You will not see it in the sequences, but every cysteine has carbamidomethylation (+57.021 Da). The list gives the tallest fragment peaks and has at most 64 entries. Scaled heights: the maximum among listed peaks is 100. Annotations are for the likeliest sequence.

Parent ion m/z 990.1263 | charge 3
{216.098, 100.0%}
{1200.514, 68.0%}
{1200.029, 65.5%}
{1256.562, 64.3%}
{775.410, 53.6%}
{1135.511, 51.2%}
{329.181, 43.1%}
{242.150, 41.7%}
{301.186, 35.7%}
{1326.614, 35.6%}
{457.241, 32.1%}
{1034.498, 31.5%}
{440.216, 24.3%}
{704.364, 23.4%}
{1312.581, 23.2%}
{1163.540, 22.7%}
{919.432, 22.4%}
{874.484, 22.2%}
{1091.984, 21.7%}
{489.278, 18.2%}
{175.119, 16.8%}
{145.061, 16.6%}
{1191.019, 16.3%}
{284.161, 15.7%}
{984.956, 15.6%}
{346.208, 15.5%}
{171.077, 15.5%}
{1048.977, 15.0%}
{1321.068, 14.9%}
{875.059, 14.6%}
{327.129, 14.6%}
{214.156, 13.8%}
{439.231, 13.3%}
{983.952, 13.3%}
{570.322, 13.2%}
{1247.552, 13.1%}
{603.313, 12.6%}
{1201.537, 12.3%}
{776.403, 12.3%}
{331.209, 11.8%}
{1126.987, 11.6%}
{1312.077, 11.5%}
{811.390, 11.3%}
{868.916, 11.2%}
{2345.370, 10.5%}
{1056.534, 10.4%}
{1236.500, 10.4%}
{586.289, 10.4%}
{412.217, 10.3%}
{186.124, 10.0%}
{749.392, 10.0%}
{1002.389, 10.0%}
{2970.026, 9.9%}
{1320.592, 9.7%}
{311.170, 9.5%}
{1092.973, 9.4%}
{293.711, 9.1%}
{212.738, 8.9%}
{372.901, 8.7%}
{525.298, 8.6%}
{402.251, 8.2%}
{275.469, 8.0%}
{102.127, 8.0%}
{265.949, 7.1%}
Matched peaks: 145.061 = b2, 175.119 = y1, 186.124 = internal GK, 214.156 = internal LQ-CO, 216.098 = b3, 242.150 = internal LQ, 301.186 = a4, 311.170 = b4-H2O, 327.129 = internal TD(-18.01)Q, 329.181 = b4, 331.209 = y3, 402.251 = y4, 439.231 = b5-H2O, 440.216 = b5-NH3, 457.241 = b5, 489.278 = y5, 570.322 = b6, 586.289 = y6-NH3, 603.313 = y6, 704.364 = y7, 775.410 = y8, 811.390 = y15-H2O^2+, 868.916 = y16^2+, 874.484 = y9, 919.432 = y17^2+, 983.952 = y18^2+, 1034.498 = y10, 1091.984 = y20^2+, 1126.987 = y21-NH3^2+, 1135.511 = y21^2+, 1163.540 = y11, 1191.019 = y22-H2O^2+, 1200.029 = y22^2+, 1247.552 = y23-H2O^2+, 1256.562 = y23^2+, 1312.077 = y24-NH3^2+, 1312.581 = y24-NH3^2+ 13C, 1320.592 = y24^2+, 1326.614 = y12
Best match: SGALQIESSEETD(-18.01)QGKYECVATNSAGVR
Assignment confidence: 0.55
Alternatives: SGALQIESSEET(-18.01)DQGKYECVATNSAGVR - 0.05; other - 0.40
The peaks do not settle the modification site.

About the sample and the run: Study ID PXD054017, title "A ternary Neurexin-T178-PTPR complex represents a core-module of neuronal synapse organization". Species in the dataset: Mus musculus and Rattus norvegicus. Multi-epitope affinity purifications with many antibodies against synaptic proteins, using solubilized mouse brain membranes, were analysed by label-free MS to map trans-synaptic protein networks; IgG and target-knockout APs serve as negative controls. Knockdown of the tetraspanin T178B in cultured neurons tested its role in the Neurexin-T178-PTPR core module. Protease: trypsin.